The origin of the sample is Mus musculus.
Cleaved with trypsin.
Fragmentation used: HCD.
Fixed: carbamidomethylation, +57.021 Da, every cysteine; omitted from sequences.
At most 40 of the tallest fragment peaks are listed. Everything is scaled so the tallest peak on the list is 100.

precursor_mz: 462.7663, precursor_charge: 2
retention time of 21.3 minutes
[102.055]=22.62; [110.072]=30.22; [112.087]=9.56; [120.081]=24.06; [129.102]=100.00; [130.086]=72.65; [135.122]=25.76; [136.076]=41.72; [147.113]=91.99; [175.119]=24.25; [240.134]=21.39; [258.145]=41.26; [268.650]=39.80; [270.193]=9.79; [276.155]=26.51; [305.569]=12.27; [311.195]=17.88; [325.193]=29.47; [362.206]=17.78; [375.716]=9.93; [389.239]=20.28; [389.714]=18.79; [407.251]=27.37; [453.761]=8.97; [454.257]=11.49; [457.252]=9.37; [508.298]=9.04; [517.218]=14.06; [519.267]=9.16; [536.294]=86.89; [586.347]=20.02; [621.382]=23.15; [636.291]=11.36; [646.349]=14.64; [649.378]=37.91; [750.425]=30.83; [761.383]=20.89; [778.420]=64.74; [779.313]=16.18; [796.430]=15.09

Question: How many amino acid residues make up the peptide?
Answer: 7 residues.

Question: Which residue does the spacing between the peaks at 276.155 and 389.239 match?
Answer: The residue matching the gap of 113.084 is leucine or isoleucine (L/I), residue mass 113.084.

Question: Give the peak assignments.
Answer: 147.113 is y1 +K | 276.155 is y2 +E | 389.239 is y3 +L | 270.193 is b2 +RI | 407.251 is b3 +H | 536.294 is b4 +E | 268.650 is b4++ | 649.378 is b5 +L | 325.193 is b5++ | 778.420 is b6 +E | 389.714 is b6++ | 129.102 is y1-H2O | 130.086 is y1-NH3 | 258.145 is y2-H2O | 519.267 is b4-NH3 | 508.298 is a4 | 621.382 is a5 | 750.425 is a6 | 453.761 is prec-H2O++ | 454.257 is prec-NH3++ | 102.055 is Imm-E | 110.072 is Imm-H | 112.087 is Imm-R-NH3

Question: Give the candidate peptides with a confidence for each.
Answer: RIHELEK (98%)

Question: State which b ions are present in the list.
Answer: b2, b3, b4, b5 and b6.

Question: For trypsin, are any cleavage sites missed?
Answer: Missed after R1; count 1.

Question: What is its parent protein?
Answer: Myosin-2 (Myh2, G3UW82), residues 1529 to 1535 (not unique: other genes encoding it, 3).

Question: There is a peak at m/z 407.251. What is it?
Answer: The peak at m/z 407.251 is assigned to b3, which represents the first 3 residues (RIH), charge 1+.